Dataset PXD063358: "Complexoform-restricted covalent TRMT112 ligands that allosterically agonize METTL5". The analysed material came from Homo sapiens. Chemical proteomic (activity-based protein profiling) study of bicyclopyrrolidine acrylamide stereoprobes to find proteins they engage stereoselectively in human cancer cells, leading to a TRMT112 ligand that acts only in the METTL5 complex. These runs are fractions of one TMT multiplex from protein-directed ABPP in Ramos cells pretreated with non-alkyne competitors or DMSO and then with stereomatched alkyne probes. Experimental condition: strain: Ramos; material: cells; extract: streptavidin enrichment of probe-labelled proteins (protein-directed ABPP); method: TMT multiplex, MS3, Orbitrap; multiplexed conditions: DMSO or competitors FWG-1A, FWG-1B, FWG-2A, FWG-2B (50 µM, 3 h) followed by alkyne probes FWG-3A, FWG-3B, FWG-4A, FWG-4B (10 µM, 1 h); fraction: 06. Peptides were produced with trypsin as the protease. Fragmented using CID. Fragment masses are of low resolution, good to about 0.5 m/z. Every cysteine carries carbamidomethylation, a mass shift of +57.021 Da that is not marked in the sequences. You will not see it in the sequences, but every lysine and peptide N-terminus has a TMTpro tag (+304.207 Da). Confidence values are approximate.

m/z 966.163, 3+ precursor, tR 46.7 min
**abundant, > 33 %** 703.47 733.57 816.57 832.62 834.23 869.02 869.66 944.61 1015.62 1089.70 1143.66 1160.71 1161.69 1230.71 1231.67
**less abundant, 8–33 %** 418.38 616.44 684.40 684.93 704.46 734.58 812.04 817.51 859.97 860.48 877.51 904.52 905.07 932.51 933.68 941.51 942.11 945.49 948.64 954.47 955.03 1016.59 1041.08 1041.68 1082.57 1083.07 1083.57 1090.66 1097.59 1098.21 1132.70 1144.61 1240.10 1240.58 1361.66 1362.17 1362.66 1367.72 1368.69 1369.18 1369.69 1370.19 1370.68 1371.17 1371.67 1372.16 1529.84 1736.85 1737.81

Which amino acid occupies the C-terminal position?
Arginine, written R.

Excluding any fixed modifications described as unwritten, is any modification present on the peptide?
No.

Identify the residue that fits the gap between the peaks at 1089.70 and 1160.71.
The distance between the peaks is 71.01, which fits the residue mass of alanine (A), 71.04.

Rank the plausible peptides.
LSLDVEQAPSGQHSQAQLSGQQQR 99%

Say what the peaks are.
ion	m/z
y5	616.44
y6	703.47
y7	816.57
y8	944.61
y9	1015.62
y10	1143.66
y11	1230.71
y12	1367.72
y12 2+	684.40
y16	1736.85
y16 2+	869.02
y17 2+	904.52
y20 2+	1082.57
y23 2+	1240.10
b1	418.38
b4	733.57
b5	832.62
b7	1089.70
b8	1160.71
b12	1529.84
b13 2+	834.23
b14 2+	877.51
b15 2+	941.51
b17 2+	1041.08
b18 2+	1097.59
b23 2+	1362.17
y16-H2O 2+	859.97
a6	933.68
y6 isotope	704.46
b4 isotope	734.58
y7 isotope	817.51
y8 isotope	945.49
y9 isotope	1016.59
b7 isotope	1090.66
y10 isotope	1144.61
b8 isotope	1161.69
y11 isotope	1231.67
y12 isotope	1368.69
y16 isotope	1737.81

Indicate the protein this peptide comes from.
DNA-directed RNA polymerase, mitochondrial (POLRMT, O00411), residues 202 to 225.

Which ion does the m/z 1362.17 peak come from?
Identity of m/z 1362.17: b23 2+ - the first 23 residues (LSLDVEQAPSGQHSQAQLSGQQQ), charge 2+.

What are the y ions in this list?
y5, y6, y7, y8, y9, y10, y11, y12, y16, y17, y20 and y23.